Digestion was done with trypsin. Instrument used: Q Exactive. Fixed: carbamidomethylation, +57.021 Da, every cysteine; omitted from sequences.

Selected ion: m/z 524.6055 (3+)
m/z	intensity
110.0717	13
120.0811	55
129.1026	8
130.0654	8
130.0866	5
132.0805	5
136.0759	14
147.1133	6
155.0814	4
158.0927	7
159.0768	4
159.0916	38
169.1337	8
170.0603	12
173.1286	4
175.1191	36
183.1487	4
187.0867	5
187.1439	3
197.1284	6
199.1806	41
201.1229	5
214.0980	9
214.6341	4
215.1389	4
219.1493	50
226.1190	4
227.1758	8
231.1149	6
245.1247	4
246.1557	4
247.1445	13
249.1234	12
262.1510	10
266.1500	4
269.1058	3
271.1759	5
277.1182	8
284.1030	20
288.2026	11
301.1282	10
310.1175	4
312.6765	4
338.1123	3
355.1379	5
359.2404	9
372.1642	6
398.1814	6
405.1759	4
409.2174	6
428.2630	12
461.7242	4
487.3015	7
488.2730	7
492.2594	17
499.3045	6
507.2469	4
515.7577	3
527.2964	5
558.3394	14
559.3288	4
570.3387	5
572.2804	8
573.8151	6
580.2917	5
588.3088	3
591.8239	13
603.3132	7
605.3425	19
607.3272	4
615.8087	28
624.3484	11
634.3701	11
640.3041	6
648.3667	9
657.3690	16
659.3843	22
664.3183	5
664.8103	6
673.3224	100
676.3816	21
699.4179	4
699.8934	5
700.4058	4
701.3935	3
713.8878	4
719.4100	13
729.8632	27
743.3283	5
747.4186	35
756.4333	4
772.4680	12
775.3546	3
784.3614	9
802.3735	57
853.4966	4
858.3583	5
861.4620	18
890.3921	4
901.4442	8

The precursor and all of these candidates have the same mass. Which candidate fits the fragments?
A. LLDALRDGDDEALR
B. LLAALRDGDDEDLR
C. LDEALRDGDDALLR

LLDALRDGDDEALR, candidate A.

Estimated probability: 0.99
Peak annotations: 175.1191: y1 +R, 288.2026: y2 +L, 359.2404: y3 +A, 603.3132: y5 +DE, 775.3546: y7 +GD, 890.3921: y8 +D, 580.2917: y10 2+ +LR, 615.8087: y11 2+ +A, 673.3224: y12 2+ +D, 729.8632: y13 2+ +L, 227.1758: b2 +LL, 158.0927: y1-NH3, 271.1759: y2-NH3, 664.3183: y12-H2O 2+, 664.8103: y12-NH3 2+, 199.1806: a2
Likely also present: WNAAIMVSR [z=2] - 262.1510: y2, 301.1282: b2, 372.1642: b3, 492.2594: y4, 605.3425: y5, 676.3816: y6, 747.4186: y7, 861.4620: y8